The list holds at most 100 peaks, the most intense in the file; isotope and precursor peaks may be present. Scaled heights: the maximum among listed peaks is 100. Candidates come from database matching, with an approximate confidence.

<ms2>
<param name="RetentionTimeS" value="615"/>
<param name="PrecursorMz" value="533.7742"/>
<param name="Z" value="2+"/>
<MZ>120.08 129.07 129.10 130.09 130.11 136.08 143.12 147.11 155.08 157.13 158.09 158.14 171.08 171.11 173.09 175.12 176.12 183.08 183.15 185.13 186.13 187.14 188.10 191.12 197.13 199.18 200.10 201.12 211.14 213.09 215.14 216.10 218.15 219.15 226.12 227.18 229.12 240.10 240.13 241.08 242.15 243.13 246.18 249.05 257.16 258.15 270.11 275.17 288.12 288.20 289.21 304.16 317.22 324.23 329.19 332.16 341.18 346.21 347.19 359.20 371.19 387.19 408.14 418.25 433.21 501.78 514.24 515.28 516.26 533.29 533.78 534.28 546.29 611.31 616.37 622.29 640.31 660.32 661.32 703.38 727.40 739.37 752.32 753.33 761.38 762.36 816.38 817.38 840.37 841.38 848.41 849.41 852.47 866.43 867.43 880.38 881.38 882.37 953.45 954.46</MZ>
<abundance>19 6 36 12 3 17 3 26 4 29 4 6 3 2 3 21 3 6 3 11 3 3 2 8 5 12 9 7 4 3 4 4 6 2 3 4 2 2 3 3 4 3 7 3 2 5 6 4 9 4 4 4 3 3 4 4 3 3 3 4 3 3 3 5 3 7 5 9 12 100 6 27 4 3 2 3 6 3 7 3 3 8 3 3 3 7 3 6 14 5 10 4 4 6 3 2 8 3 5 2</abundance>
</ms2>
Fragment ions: 147.11: y1 +K | 218.15: y2 +A | 347.19: y3 +E | 753.33: y6 +NEY | 840.37: y7 +S | 953.45: y8 +L | 227.18: b2 +IL | 129.10: y1-H2O | 130.09: y1-NH3 | 201.12: y2-NH3 | 329.19: y3-H2O | 199.18: a2 | 136.08: imm(Y) | 130.11: y1-H2O M+1 | 219.15: y2 M+1 | 841.38: y7 M+1 | 954.46: y8 M+1
Putative peptide: ILSNEYEAK
Confidence: 99%
Modifications: none; Calculated monoisotopic mass: 1065.5342 Da; Mass error: -0.4 ppm; Intensity explained: 23%; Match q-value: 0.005; Precursor neutral mass: 1065.534 Da

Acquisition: Sample conditions: strain: H9c2. Proteins were digested with trypsin. Fragmentation mode: HCD.